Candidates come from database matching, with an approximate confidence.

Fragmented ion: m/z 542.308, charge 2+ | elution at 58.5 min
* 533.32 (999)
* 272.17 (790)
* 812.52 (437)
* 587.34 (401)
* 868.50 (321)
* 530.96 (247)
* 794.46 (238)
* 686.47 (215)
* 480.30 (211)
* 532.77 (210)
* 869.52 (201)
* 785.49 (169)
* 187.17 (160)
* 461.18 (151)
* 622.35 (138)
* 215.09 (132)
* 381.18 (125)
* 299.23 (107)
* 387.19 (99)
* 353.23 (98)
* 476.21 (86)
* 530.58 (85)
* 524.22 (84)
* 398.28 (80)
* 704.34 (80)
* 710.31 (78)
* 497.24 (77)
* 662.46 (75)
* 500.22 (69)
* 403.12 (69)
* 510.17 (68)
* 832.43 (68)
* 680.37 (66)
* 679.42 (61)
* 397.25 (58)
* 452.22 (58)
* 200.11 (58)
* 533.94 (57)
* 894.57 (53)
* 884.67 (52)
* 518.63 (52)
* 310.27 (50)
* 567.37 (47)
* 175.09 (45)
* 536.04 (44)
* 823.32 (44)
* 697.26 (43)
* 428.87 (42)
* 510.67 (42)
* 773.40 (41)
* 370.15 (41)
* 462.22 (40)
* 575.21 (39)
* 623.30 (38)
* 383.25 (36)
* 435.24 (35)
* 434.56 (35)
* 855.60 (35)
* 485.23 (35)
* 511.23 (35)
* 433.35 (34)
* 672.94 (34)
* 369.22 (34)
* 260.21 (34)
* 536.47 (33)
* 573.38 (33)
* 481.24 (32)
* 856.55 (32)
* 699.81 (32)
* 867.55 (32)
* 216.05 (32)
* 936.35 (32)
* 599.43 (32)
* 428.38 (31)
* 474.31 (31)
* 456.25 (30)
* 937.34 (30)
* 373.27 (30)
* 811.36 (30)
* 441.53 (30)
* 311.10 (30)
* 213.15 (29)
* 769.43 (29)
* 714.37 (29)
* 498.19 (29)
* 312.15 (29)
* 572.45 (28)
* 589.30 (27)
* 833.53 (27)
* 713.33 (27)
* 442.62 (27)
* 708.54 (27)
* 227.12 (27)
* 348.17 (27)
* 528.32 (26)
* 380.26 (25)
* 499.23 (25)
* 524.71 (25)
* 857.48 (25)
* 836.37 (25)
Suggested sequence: QAVVVSIDPR
Posterior probability: 99%
Mods: none
Formula: C47H82N14O15
Cleavages seen: 8 of 9
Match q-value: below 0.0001
Measured neutral mass: 1082.601 Da
Order taken from the database: Q1-A2
Labelled peaks:
175.09  y1
200.11  b2
272.17  y2
299.23  b3
369.22  y3-H2O
380.26  b4-H2O
381.18  b4-NH3
387.19  y3
398.28  b4
480.30  b5-NH3
481.24  b5-NH3 isotope
500.22  y4
533.32  prec-H2O 2+
567.37  b6-NH3
587.34  y5
679.42  b7-H2O
686.47  y6
785.49  y7
794.46  b8-H2O
812.52  b8
867.55  y8-NH3

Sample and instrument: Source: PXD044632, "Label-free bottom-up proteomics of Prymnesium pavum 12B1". In terms of species, the sample is from Prymnesium parvum. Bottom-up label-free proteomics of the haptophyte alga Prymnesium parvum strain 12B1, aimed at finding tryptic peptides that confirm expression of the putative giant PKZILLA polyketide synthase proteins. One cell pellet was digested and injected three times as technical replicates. Sample details: strain: 12B1; material: lyophilized cell pellet; extract: tryptic peptides (urea/SDS lysate). The protease used was trypsin. Fragment spectra were generated by CID and measured on Orbitrap Fusion. Fragments were measured at unit resolution, so match them within 0.5 m/z.